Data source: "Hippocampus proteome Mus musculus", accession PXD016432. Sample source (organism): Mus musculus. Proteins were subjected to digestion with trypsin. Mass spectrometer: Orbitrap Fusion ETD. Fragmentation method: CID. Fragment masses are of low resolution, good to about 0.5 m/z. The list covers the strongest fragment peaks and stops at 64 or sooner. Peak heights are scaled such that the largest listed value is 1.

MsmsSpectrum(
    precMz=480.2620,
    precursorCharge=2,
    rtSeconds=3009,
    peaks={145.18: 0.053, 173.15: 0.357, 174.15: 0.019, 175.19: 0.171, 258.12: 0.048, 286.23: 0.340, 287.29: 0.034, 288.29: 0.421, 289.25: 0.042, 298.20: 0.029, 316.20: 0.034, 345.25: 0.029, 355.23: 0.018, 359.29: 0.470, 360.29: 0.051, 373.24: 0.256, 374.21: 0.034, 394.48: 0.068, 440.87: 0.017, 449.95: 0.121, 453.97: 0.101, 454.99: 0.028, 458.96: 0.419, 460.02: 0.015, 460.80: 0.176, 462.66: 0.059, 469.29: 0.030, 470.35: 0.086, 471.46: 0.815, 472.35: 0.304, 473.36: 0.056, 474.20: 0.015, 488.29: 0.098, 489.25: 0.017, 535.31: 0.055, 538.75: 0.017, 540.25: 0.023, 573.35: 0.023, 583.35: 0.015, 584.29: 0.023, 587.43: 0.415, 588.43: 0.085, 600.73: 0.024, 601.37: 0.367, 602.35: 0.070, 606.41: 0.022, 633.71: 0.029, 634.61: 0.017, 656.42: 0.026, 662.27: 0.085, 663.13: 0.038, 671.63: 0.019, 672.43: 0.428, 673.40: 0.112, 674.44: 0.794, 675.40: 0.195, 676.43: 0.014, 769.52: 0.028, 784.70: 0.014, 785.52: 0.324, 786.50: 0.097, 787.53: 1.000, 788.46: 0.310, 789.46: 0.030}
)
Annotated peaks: 175.19 y1+ +R, 288.29 y2+ +L, 359.29 y3+ +A, 673.40 y5+ +WQ, 786.50 y6+ +L, 601.37 b4+, 672.43 b5+ +A, 785.52 b6+ +L, 470.35 y4-NH3+, 656.42 y5-NH3+, 769.52 y6-NH3+, 583.35 b4-H2O+, 584.29 b4-NH3+, 573.35 a4+, 471.46 p-H2O++, 360.29 y3+ 13C, 602.35 b4+ 13C
Best hit: [Acetyl]-MLWQALR
Posterior probability: 99%
Intensity explained: 37% | Backbone bonds with an ion: 5 of 6 | Protein: Cationic amino acid transporter 3 (Slc7a3, P70423) | Residues: 1-7 | Precursor neutral mass: 958.509 Da | Stretches of unproven order: W3-Q4